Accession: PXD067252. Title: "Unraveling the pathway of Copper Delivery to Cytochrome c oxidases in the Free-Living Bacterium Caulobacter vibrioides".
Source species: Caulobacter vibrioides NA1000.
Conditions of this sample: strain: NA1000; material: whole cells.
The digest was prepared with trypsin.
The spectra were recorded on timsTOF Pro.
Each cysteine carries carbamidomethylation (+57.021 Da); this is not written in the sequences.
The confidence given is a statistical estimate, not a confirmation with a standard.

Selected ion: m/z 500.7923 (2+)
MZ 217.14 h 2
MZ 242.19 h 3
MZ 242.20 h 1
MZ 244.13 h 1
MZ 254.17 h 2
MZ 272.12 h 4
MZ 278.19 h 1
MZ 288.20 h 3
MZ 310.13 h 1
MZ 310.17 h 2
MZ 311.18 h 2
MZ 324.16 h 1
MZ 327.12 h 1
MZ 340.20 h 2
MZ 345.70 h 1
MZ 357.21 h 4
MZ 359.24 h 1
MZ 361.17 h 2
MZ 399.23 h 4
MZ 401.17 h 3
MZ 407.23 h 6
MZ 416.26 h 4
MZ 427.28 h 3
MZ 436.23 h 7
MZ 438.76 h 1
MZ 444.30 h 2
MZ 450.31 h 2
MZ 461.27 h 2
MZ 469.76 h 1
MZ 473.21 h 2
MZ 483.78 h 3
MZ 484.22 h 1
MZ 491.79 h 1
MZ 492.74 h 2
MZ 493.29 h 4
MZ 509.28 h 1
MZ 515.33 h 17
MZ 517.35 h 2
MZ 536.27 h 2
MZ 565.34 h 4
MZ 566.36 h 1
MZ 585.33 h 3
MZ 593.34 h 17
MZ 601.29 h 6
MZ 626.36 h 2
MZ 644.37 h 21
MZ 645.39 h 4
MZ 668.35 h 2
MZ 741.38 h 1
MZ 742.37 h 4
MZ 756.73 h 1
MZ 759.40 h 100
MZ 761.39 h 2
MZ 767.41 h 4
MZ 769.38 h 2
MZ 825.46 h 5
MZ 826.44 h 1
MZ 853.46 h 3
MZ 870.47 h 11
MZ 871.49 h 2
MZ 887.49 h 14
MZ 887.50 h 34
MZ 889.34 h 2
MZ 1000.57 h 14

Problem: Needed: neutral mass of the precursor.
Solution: The value is 999.570 Da, the product of (m/z − 1.00728) and 2.

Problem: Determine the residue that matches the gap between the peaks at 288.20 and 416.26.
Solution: For a gap of 128.06, the match is glutamine (Q), with residue mass 128.06.

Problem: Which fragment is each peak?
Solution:
ion	m/z
b(2)	242.19
y(2)	288.20
b(3)	357.21
y(3)-NH3	399.23
y(3)	416.26
p-H2O 2+	491.79
y(4)	515.33
b(5)	585.33
y(5)-H2O	626.36
y(5)	644.37
y(6)-H2O	741.38
y(6)-NH3	742.37
y(6)	759.40
y(7)-NH3	870.47
y(7)	887.50

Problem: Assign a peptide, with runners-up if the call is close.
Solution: LKDEVQIR
Confidence in the match: secure

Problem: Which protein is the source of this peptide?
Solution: Outer membrane protein assembly factor BamA (bamA, A0A0H3C9L0), residues 128 to 135.

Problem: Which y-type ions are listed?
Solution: y2, y3, y4, y5, y6 and y7.